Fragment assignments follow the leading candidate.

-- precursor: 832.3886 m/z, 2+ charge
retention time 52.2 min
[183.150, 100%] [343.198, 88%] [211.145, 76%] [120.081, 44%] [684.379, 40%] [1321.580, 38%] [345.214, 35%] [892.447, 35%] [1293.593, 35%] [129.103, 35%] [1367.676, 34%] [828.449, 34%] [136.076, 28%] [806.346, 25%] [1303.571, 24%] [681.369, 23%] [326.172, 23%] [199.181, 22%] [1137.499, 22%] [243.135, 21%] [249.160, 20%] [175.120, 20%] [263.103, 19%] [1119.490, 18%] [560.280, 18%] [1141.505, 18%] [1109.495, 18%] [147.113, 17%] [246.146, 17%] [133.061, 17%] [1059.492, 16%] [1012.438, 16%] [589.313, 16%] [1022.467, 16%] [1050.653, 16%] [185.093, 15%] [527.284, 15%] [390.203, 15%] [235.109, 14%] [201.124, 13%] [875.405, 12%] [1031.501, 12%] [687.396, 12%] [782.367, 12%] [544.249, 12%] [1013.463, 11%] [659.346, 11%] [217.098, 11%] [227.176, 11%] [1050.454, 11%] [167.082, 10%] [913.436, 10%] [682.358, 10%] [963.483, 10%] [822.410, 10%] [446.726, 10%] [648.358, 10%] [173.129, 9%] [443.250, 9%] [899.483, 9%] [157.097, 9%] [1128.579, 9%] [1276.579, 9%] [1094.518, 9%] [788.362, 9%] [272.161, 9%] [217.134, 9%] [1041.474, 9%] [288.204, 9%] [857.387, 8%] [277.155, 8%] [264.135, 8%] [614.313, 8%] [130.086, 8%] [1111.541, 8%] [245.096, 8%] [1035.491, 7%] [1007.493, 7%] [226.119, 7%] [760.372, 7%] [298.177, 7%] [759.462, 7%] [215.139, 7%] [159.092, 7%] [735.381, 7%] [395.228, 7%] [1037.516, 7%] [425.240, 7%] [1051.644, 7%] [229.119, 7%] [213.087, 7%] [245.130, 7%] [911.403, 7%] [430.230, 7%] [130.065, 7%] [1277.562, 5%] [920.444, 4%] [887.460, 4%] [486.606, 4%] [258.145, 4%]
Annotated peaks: 133.061 y1; 246.146 y2; 343.198 y3; 430.230 y4; 527.284 y5; 614.313 y6; 1128.579 y10; 263.103 b2; 806.346 b7; 1137.499 b10; 1321.580 b12; 229.119 y2-NH3; 326.172 y3-NH3; 245.096 b2-H2O; 1119.490 b10-H2O; 1303.571 b12-H2O; 235.109 a2; 1293.593 a12; 298.177 int. SPL; 395.228 int. PSPL; 120.081 immonium F
Peptide: FDGSENRPFSPSPLN
Confidence: confident
PTMs: none
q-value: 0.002
Cleavage: one end was not made by the enzyme
Residues whose order the peaks leave open: F1-D2, G3-E5, N6-R7, P8-F9

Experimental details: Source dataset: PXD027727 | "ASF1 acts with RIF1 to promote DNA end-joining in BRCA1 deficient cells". The sample was sourced from Homo sapiens. Recorded for this sample: strain: HEK293T; material: cells; genotype: SFB tag knock-in at endogenous RIF1 N-terminus; treatment: bait: SFB-RIF1; extract: soluble fraction, tandem affinity purification. Proteins were subjected to digestion with trypsin. Spectra were acquired by HCD fragmentation; the instrument was Q Exactive HF.